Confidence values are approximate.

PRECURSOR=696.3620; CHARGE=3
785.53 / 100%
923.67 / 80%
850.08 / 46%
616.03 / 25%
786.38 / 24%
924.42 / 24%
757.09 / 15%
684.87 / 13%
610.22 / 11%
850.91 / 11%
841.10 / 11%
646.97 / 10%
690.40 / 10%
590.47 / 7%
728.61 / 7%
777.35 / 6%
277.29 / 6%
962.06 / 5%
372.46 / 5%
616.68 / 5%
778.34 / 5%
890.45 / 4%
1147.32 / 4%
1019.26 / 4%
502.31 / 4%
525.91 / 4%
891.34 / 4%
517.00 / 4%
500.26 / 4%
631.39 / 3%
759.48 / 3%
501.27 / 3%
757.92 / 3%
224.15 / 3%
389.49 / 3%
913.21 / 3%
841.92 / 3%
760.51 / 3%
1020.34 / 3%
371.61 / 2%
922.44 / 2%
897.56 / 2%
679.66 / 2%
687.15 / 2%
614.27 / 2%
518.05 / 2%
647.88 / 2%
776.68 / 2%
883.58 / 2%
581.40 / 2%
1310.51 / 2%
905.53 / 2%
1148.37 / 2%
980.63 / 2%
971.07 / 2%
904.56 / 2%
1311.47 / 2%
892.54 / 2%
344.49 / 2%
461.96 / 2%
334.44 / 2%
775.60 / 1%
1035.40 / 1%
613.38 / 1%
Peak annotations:
- 785.53: y13²⁺
- 923.67: y15²⁺
- 850.08: y14²⁺ or b14²⁺
- 616.03: y15³⁺
- 757.09: y12²⁺
- 610.22: y15-H2O³⁺
- 841.10: b14-H2O²⁺ or y14-H2O²⁺
- 646.97: y10²⁺
- 690.40: precursor-H2O³⁺
- 590.47: y9²⁺
- 777.35: b7-H2O
- 890.45: b8-H2O
- 502.31: y4
- 525.91: y8²⁺
- 500.26: b4-H2O
- 631.39: y5
- 759.48: y6
- 224.15: b2-H2O
- 922.44: y7
Candidates, best first:
1. QLFEGGYLEQYKEIIEK (confidence 99%)
Modifications: none; Elemental formula: C97H147N21O30; Theoretical neutral mass: 2086.0623 Da; Precursor error: +0.9 ppm; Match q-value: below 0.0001; Observed mass: 2086.064 Da

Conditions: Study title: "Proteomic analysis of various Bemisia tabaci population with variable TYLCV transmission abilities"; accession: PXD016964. The biological material was derived from Bemisia tabaci. Sample conditions: material: whole adult insects; medium: cotton seedlings. The protease here was trypsin. The spectra were recorded on LTQ Orbitrap Velos. Fragment tolerance: 0.5 m/z.